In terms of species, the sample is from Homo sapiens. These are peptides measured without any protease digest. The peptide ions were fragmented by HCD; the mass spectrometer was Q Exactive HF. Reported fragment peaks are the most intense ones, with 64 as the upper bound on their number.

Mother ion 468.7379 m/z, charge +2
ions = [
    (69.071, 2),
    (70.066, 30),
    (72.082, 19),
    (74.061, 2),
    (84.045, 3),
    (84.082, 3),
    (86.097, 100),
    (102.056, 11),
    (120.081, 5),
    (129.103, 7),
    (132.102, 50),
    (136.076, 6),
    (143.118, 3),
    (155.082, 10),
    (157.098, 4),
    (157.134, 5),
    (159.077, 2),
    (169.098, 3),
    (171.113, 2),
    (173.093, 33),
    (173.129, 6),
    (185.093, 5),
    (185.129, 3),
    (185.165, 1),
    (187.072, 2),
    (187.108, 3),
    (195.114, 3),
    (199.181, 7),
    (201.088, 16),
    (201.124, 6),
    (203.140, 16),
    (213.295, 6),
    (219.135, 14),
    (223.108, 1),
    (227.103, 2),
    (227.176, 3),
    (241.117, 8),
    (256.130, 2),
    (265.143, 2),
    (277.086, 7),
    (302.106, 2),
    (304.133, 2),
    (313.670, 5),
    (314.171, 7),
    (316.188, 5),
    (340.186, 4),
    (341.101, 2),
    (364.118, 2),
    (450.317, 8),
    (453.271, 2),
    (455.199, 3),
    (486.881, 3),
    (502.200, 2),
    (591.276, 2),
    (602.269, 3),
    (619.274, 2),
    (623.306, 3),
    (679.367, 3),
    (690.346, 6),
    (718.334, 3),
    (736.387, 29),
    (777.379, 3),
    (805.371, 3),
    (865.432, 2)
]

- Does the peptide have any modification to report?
  No modifications to list.

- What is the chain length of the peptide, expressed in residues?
  9 amino acid residues.

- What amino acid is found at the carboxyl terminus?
  Residue: leucine or isoleucine (L/I).

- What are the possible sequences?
  AEGFTVEAL (0.95)

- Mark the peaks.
  132.102 y1 | 203.140 y2 | 679.367 y6 | 736.387 y7 | 865.432 y8 | 201.088 b2 | 805.371 b8 | 185.129 y2-H2O | 314.171 y3-H2O | 173.093 a2 | 777.379 a8 | 159.077 int(EG-CO) | 173.129 int(TV-CO) | 187.072 int(EG) | 201.124 int(TV) | 72.082 V immonium | 74.061 T immonium | 84.045 E-H2O immonium | 86.097 L/I immonium | 102.056 E immonium | 120.081 F immonium